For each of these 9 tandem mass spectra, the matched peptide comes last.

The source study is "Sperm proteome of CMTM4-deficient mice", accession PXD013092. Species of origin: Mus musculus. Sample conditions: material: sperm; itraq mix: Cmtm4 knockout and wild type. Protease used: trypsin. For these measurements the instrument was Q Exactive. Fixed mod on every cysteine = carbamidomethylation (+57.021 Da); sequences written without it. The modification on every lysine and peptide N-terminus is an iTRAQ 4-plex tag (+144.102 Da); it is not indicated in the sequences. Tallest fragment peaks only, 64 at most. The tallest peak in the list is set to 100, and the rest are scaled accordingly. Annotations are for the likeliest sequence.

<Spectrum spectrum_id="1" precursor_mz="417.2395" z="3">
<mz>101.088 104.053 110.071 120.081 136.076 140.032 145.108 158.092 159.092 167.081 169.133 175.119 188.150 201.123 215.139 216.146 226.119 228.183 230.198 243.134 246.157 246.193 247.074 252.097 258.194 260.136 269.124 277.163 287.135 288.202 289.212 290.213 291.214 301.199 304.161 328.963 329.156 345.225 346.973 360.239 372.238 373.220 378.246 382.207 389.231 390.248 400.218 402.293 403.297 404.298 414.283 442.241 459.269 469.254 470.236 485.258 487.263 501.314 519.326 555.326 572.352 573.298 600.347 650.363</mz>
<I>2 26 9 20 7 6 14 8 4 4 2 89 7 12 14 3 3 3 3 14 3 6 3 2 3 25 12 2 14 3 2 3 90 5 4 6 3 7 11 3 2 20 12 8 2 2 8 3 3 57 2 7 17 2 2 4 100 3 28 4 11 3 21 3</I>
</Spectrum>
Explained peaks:
- 104.05: imm. M
- 145.11: cleaved tag
- 247.07: int. MD
- 260.14: b1
- 291.21: y1
- 345.23: a2
- 373.22: b2
- 404.30: y2
- 459.27: a3
- 469.25: b3-18
- 470.24: b3-17
- 487.26: b3
- 501.31: y3-18
- 519.33: y3
- 572.35: a4
- 600.35: b4
- 650.36: y4
Best hit: DLNLMDIK
Posterior probability: 99%
Explained intensity: 55%
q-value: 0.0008

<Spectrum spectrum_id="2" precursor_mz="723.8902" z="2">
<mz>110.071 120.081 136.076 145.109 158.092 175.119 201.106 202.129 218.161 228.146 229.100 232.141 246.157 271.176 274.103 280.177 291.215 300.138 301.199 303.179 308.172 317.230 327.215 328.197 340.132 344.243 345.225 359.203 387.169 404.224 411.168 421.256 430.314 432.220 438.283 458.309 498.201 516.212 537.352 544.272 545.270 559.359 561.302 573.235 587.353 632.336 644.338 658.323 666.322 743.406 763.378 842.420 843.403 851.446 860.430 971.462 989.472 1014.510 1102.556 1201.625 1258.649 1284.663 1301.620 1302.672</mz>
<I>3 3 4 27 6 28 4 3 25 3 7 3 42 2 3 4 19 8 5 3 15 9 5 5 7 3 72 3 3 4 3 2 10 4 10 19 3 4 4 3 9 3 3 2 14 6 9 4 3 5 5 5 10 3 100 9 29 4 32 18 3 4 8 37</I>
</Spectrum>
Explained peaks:
- 145.11: cleaved tag
- 158.09: y1-17
- 175.12: y1
- 201.11: int. PM-28
- 218.16: a1
- 229.10: int. PM
- 246.16: b1
- 271.18: y2-17
- 274.10: int. SEG
- 300.14: int. PMA
- 317.23: a2
- 327.22: b2-18
- 328.20: y3-17
- 345.23: b2
- 387.17: int. PMAS
- 430.31: a3
- 458.31: b3
- 516.21: int. PMASE
- 544.27: y5-17
- 559.36: a4
- 561.30: y5
- 573.24: int. PMASEG
- 587.35: b4
- 632.34: y6
- 763.38: y7
- 842.42: y8-18
- 843.40: y8-17
- 860.43: y8
- 971.46: y9-18
- 989.47: y9
- 1102.56: b9
- 1201.63: y11
Best hit: TVIEPMASEGLR
Posterior probability: 99%
Explained intensity: 73%
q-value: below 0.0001
Source protein: Plasma membrane calcium-transporting ATPase 1 (Atp2b1, G5E829)

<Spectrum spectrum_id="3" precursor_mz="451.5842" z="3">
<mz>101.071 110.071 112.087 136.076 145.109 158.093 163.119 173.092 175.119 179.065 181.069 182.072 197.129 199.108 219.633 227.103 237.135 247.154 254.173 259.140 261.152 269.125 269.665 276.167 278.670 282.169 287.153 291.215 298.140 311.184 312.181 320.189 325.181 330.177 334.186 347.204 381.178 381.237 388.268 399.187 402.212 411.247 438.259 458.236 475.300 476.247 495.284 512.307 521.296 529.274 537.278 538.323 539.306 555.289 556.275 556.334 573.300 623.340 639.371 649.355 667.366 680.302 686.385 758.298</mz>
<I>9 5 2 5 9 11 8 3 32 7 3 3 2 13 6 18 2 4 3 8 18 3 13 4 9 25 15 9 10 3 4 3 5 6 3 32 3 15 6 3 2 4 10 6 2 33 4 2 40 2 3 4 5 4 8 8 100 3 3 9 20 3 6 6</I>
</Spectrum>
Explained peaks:
- 101.07: imm. Q
- 110.07: imm. H
- 112.09: imm. R-17
- 145.11: cleaved tag
- 158.09: y1-17
- 173.09: int. AT
- 175.12: y1
- 199.11: int. PE-28
- 219.63: b3^2
- 227.10: int. PE
- 254.17: a1
- 259.14: y2-17
- 261.15: b4-18^2
- 276.17: y2
- 282.17: b1
- 287.15: y5^2
- 298.14: int. PEA
- 325.18: b5-18^2
- 330.18: y3-17
- 334.19: b5^2
- 347.20: y3
- 381.24: b2
- 399.19: int. PEAT
- 438.26: b3
- 458.24: y4-18
- 476.25: y4
- 521.30: b4-18
- 539.31: b4
- 555.29: y5-18
- 556.28: y5-17
- 573.30: y5
- 639.37: a5
- 649.36: b5-18
- 667.37: b5
- 686.39: y6
Best hit: HVGTQLPEATR
Posterior probability: 99%
Explained intensity: 79%
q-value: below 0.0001
Source protein: Tektin-like protein 1 (Tektl1, Q9D4K7)

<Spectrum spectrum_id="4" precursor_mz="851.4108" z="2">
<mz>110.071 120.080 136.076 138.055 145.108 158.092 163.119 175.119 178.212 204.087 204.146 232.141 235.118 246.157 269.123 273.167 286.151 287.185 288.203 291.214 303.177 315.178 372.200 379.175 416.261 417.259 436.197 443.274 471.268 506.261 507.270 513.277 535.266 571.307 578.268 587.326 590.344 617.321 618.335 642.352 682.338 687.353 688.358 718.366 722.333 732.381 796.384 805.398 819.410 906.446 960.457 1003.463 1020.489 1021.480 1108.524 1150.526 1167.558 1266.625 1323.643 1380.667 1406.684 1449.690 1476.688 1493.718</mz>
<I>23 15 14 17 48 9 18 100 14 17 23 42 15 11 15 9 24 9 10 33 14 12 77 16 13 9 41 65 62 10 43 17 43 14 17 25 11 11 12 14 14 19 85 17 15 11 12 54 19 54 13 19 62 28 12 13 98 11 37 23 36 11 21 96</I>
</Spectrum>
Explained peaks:
- 120.08: imm. F
- 145.11: cleaved tag
- 158.09: y1-17
- 175.12: y1
- 204.15: a1
- 232.14: b1
- 286.15: y2-17
- 303.18: y2
- 315.18: b2-64
- 372.20: b3-64
- 379.18: b2
- 416.26: y3
- 436.20: b3
- 471.27: b4-64
- 507.27: a4
- 513.28: y4-17
- 535.27: b4
- 587.33: y5
- 618.34: b5-64
- 682.34: b5
- 718.37: y6
- 732.38: b6-64
- 796.38: b6
- 805.40: y7
- 819.41: prec-64^2
- 906.45: y8
- 1003.46: y9-17
- 1020.49: y9
- 1108.52: b10-64
- 1150.53: y10-17
- 1167.56: y10
- 1266.63: y11
- 1323.64: y12
- 1406.68: y13-64
Best hit: SM[Oxidation]GVFNTSMGNLQR
Posterior probability: 99%
Explained intensity: 62%
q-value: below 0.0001
Source protein: Golgi-associated RAB2B interactor protein 3 (Garin3, Q5STT6)

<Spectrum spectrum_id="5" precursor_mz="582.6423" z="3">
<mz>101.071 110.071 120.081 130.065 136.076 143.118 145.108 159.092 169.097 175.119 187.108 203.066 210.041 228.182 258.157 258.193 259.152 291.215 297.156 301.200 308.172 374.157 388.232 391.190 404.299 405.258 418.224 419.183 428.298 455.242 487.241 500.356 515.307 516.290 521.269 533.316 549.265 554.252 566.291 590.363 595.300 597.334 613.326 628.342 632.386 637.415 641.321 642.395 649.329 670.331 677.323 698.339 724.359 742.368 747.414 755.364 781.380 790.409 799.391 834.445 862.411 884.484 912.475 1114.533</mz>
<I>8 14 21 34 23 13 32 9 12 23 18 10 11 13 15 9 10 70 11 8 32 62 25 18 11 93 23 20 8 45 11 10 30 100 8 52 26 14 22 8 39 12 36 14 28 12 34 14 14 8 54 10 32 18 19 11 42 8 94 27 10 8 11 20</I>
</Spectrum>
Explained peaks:
- 101.07: imm. Q
- 120.08: imm. F
- 136.08: imm. Y
- 145.11: cleaved tag
- 159.09: imm. W
- 203.07: int. SD
- 291.22: y1
- 308.17: b1
- 388.23: y2-17
- 405.26: y2
- 455.24: b2
- 515.31: y3-18
- 516.29: y3-17
- 533.32: y3
- 613.33: a3
- 632.39: y4
- 641.32: b3
- 724.36: b4-18
- 742.37: b4
- 747.41: y5
- 781.38: b5-18
- 799.39: b5
- 834.45: y6
- 884.48: a6
- 912.48: b6
- 1114.53: b8
Best hit: YFWTGLSDVQNK
Posterior probability: 99%
Explained intensity: 59%
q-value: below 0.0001
Source protein: Macrophage mannose receptor 1 (Mrc1, Q61830)

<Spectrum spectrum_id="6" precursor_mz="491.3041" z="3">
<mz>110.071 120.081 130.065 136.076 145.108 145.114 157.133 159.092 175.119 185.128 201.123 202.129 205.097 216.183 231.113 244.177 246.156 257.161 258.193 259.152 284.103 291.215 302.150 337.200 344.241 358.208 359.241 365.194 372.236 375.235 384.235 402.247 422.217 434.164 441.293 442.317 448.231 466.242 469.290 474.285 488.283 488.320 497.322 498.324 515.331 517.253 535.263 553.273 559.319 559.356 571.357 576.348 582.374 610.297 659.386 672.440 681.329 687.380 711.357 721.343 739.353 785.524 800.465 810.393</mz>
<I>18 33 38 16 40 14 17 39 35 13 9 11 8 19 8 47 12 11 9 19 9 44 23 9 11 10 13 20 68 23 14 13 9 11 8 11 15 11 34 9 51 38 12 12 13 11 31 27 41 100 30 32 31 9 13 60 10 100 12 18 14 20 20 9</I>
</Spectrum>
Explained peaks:
- 145.11: cleaved tag
- 175.12: y1
- 246.16: b1
- 257.16: y2-17
- 358.21: y3-17
- 359.24: b2
- 375.24: y3
- 488.28: b3
- 488.32: y4
- 559.32: b4
- 559.36: y5
- 659.39: a5
- 672.44: y6
- 687.38: b5
- 785.52: y7
- 800.47: b6
Best hit: TLEAQIIALTVR
Posterior probability: 99%
Explained intensity: 39%
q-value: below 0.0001
Source protein: Small ribosomal subunit protein uS15m (Mrps15, Q9DC71)

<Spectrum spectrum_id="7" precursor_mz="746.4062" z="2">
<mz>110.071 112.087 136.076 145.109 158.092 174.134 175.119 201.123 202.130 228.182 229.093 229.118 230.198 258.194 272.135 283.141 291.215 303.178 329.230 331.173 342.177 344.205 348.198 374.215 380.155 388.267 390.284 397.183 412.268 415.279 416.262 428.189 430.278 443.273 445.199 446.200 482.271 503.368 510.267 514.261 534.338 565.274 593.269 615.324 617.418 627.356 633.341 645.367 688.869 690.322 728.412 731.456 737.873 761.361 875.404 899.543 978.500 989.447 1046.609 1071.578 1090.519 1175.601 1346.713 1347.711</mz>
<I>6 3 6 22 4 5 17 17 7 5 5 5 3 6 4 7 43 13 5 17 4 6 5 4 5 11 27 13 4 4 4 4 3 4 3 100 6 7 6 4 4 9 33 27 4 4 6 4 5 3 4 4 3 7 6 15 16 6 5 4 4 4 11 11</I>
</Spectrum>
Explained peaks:
- 145.11: cleaved tag
- 174.13: a1
- 202.13: b1
- 229.09: int. NN
- 283.14: int. PAN
- 291.22: y1
- 303.18: a2
- 331.17: b2
- 342.18: int. NNI
- 390.28: y2
- 397.18: int. PANN
- 428.19: b3-18
- 446.20: b3
- 503.37: y3
- 510.27: int. PANNI
- 565.27: a4
- 593.27: b4
- 617.42: y4
- 690.32: b5
- 731.46: y5
- 761.36: b6
- 875.40: b7
- 899.54: y7
- 989.45: b8
- 1046.61: y8
Best hit: GEDFPANNIVK
Posterior probability: 99%
Explained intensity: 60%
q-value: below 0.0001
Source protein: Translocon-associated protein subunit alpha (Ssr1, Q9CY50)

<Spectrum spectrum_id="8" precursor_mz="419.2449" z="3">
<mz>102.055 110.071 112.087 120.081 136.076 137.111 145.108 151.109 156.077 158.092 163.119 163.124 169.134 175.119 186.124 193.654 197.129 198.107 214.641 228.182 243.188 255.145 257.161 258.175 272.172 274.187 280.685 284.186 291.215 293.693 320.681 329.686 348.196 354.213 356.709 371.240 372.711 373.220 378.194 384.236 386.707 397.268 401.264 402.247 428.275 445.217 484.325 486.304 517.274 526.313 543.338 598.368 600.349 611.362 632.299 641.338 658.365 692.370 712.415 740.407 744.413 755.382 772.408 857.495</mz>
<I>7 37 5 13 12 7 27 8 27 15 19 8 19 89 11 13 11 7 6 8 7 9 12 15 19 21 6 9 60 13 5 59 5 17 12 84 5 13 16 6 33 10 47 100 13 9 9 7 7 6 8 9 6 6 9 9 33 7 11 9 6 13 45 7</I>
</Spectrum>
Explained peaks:
- 102.06: imm. E
- 112.09: imm. R-17
- 145.11: cleaved tag
- 151.11: b1^2
- 158.09: y1-17
- 169.13: int. PV-28
- 175.12: y1
- 186.12: y3^2
- 197.13: int. PV
- 257.16: y2-17
- 272.17: b3^2
- 274.19: y2
- 320.68: b4-18^2
- 329.69: b4^2
- 348.20: y6-18^2
- 354.21: y3-17
- 371.24: y3
- 378.19: b5-17^2
- 386.71: b5^2
- 397.27: b2-17
- 484.33: y4
- 526.31: b3-17
- 543.34: b3
- 598.37: y5
- 641.34: b4-17
- 658.37: b4
- 744.41: a5
- 755.38: b5-17
- 772.41: b5
Best hit: RLEDNLPVR
Posterior probability: 99%
Explained intensity: 53%
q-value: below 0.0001
Source protein: WD repeat-containing protein 64 (Wdr64, Q9D565)

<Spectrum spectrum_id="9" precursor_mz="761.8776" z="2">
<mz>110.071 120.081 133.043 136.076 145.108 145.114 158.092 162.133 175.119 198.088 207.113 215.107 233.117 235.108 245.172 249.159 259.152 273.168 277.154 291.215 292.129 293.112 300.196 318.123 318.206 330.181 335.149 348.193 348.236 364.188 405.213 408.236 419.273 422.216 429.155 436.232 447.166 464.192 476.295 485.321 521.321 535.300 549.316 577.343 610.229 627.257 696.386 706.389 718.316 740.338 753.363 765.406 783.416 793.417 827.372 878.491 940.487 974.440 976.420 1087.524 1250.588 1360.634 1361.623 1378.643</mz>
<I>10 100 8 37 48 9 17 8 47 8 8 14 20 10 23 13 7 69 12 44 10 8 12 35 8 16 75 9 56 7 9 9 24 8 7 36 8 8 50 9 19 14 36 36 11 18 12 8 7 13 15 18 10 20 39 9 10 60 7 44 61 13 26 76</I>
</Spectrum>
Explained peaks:
- 120.08: imm. F
- 133.04: imm. C(cam)
- 136.08: imm. Y
- 145.11: cleaved tag
- 158.09: y1-17
- 175.12: y1
- 207.11: int. FS-28
- 235.11: int. FS
- 245.17: a1
- 249.16: int. YL-28
- 273.17: b1
- 277.15: int. YL
- 293.11: int. YE
- 318.12: y2-17
- 330.18: int. LFS-18
- 335.15: y2
- 348.19: int. LFS
- 364.19: int. SLY
- 408.24: a2
- 436.23: b2
- 447.17: y3-17
- 464.19: y3
- 521.32: a3
- 549.32: b3
- 610.23: y4-17
- 627.26: y4
- 696.39: b4
- 740.34: y5
- 753.36: prec-17^2
- 765.41: b5-18
- 783.42: b5
- 827.37: y6
- 878.49: b6-18
- 974.44: y7
- 1087.52: y8
- 1250.59: y9
Best hit: QYLFSLYECR
Posterior probability: 99%
Explained intensity: 64%
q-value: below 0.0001
Source protein: 26S proteasome non-ATPase regulatory subunit 6 (Psmd6, Q99JI4)